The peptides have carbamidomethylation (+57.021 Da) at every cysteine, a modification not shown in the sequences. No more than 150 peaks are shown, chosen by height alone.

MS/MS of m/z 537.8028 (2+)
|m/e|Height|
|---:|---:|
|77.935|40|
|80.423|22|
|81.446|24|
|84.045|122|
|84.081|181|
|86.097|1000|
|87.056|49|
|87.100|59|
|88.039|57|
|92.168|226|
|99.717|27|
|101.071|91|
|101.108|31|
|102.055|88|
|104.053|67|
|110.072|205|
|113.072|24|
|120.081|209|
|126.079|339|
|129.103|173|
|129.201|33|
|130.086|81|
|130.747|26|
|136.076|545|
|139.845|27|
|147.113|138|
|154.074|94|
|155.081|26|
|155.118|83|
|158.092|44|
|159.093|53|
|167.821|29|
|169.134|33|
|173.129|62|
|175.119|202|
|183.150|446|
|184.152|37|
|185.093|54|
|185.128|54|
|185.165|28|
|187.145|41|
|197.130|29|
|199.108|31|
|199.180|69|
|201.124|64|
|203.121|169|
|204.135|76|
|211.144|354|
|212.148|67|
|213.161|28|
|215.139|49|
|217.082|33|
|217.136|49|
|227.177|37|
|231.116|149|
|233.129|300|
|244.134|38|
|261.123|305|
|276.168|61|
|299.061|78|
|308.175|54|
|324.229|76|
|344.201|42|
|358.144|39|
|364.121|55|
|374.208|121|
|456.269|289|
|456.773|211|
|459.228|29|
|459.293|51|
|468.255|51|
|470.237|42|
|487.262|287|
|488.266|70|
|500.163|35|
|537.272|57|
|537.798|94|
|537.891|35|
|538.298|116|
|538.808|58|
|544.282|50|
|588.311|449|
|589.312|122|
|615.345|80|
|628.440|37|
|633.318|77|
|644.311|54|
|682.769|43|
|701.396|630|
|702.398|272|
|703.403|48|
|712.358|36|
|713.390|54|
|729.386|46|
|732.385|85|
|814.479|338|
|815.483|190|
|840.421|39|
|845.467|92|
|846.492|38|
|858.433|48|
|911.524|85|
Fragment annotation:
- y1, 175.119
- y4, 487.262
- y4++, 244.134
- y5, 588.311
- y6, 701.396
- y7, 814.479
- y8, 911.524
- y8++, 456.269
- b2, 261.123
- b3, 374.208
- y1-NH3, 158.092
- y4-NH3, 470.237
- a2, 233.129
- p++, 537.798
- internal PI-CO, 183.150
- internal PS, 185.093
- internal IT-CO, 187.145
- internal IT-H2O, 197.130
- internal TP, 199.108
- internal II-CO, 199.180
- internal PI, 211.144
- internal IT, 215.139
- internal II, 227.177
- internal PII, 324.229
- immonium Q-NH3, 84.045
- immonium L/I, 86.097
- immonium Q, 101.071
- immonium Y, 136.076
- immonium L/I iso1, 87.100
- internal PI-CO iso1, 184.152
- internal PI iso1, 212.148
- y8++ iso1, 456.773
- y4 iso1, 488.266
- p++ iso1, 538.298
- y5 iso1, 589.312
- y6 iso1, 702.398
- y6 iso2, 703.403
- y7 iso1, 815.483
Putative peptide: YPIITPSQR
Chance of being right: 0.99
Modifications: none
Elemental formula: C49H79N13O14
Matched intensity: 62%
Bonds covered: 6 of 8
Taxon: Mus musculus
Measured neutral mass: 1073.591 Da
Residues the ladder does not order: P6-Q8

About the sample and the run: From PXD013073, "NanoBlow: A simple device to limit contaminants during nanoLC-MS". The sample material stems from Mus musculus. The sample: material: brain tryptic digest; dose: 100 ng peptide injected. Digestion protease: trypsin. Data were collected with HCD fragmentation on Q Exactive.